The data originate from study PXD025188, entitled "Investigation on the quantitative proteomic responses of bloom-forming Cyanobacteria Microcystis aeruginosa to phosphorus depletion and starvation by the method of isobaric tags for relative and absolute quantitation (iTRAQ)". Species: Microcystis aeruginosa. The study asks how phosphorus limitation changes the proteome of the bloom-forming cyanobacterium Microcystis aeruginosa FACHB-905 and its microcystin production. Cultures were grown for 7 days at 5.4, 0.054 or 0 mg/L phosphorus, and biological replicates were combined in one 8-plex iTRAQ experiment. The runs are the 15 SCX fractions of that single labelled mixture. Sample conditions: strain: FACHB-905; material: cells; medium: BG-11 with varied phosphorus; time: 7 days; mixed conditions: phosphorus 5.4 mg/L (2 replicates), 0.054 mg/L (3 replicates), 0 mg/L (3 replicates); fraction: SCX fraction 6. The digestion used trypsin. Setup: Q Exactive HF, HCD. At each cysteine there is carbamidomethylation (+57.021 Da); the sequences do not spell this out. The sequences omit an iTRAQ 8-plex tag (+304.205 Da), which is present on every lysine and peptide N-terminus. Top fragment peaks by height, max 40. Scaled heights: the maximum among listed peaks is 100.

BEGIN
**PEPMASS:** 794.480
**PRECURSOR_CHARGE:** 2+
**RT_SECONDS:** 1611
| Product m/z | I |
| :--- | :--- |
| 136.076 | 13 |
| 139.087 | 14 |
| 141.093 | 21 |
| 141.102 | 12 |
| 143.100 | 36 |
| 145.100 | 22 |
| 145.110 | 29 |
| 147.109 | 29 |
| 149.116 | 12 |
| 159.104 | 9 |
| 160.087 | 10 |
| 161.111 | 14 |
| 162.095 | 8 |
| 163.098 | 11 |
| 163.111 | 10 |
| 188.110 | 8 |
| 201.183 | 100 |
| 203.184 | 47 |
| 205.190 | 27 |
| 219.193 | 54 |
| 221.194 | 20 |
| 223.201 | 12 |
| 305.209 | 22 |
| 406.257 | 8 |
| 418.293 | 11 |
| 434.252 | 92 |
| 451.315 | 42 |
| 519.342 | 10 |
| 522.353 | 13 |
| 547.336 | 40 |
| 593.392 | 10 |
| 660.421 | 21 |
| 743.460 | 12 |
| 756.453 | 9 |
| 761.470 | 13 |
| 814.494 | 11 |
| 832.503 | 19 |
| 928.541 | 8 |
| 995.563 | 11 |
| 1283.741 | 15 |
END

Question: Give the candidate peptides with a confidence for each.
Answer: EILTAYAAK
Certainty: firm, 99%
Close rivals: none

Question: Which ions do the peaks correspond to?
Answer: b1 at 434.25; y1 at 451.32; b2 at 547.34; tag ion at 305.21; b3 at 660.42; b5 at 832.50; y2 at 522.35; imm Y at 136.08; b4 at 761.47; b4-18 at 743.46; b6 at 995.56; b5-18 at 814.49; a2 at 519.34; y3 at 593.39; y4 at 756.45; a1 at 406.26; y6 at 928.54